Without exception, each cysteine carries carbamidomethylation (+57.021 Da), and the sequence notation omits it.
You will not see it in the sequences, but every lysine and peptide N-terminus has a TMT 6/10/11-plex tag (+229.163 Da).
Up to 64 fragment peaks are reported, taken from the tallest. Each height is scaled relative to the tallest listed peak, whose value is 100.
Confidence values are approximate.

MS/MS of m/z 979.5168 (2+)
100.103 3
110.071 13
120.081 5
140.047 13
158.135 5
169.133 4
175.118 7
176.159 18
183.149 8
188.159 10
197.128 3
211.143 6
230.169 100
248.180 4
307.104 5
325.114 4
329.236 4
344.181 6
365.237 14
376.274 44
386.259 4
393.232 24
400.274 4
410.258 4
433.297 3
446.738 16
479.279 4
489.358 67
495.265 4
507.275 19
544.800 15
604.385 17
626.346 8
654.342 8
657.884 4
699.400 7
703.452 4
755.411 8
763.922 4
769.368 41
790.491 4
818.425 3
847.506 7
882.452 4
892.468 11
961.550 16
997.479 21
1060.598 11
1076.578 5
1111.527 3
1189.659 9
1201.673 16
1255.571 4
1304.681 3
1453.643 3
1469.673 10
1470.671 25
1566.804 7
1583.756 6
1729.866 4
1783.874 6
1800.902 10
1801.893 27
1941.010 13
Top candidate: YNFDLDNGSVDIK
Confidence in the match: 0.99
Competing matches: none found
Modifications: only the fixed ones | Molecular formula: C82[13C]8H138N18[15N]2O28 | Calculated monoisotopic mass: 1957.0199 Da | Mass error: -0.4 ppm | Cleavages seen: 12 of 12 | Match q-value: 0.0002 | Protein: acetate--CoA ligase (NEMVEDRAFT_v1g184779, A7S2B4) | Position in protein: 69-81 | Taxon: Nematostella vectensis | Neutral mass: 1957.019 Da | Residues whose order the peaks leave open: none
Matched peaks: 376.27: y1+, 489.36: y2+, 604.39: y3+, 703.45: y4+, 790.49: y5+, 847.51: y6+, 961.55: y7+, 1076.58: y8+, 1189.66: y9+, 1304.68: y10+, 393.23: b1+, 507.28: b2+, 654.34: b3+, 769.37: b4+, 882.45: b5+, 997.48: b6+, 1111.53: b7+, 1255.57: b9+, 1469.67: b11+, 365.24: a1+, 479.28: a2+, 626.35: a3+, 120.08: immonium F, 230.17: intact tag

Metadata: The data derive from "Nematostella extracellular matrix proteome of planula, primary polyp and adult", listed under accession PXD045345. Species sampled: Nematostella vectensis. Experimental condition: material: decellularized mesoglea (extracellular matrix). Digested with trypsin. MS used: Q Exactive.